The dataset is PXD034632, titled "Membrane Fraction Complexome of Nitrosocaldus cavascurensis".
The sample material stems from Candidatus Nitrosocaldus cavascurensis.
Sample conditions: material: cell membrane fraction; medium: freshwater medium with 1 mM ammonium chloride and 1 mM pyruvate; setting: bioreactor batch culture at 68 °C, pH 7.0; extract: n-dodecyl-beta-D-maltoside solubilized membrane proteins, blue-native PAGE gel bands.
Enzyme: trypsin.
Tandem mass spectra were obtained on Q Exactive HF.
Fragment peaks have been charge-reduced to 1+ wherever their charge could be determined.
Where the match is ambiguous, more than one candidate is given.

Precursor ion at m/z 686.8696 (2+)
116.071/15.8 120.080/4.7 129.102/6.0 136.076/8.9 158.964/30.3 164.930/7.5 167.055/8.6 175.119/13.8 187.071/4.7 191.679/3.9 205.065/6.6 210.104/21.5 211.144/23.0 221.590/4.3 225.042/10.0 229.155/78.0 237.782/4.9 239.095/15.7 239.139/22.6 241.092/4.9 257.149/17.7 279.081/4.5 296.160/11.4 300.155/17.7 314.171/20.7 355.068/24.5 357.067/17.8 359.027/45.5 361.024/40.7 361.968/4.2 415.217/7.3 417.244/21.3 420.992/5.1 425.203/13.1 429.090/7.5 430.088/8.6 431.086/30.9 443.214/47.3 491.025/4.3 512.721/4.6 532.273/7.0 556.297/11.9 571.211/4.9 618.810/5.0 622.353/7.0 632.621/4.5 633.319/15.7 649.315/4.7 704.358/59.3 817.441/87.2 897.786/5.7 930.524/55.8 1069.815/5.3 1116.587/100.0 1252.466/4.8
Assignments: 175.119 = y1 +R; 417.244 = y3 +LE; 532.273 = y4 +D; 633.319 = y5 +T; 704.358 = y6 +A; 817.441 = y7 +I; 930.524 = y8 +I; 1116.587 = y10 +GE; 257.149 = b2 +(ac)-TL; 314.171 = b3 +G; 443.214 = b4 +E; 556.297 = b5 +I; 239.139 = b2-H2O; 296.160 = b3-H2O; 425.203 = b4-H2O; 116.071 = a1; 229.155 = a2; 415.217 = a4; 187.071 = int GE; 300.155 = int LGE
Possible identities:
* (ac)-TLGEIIATDLER (0.75)
Neutral mass: 1371.725 Da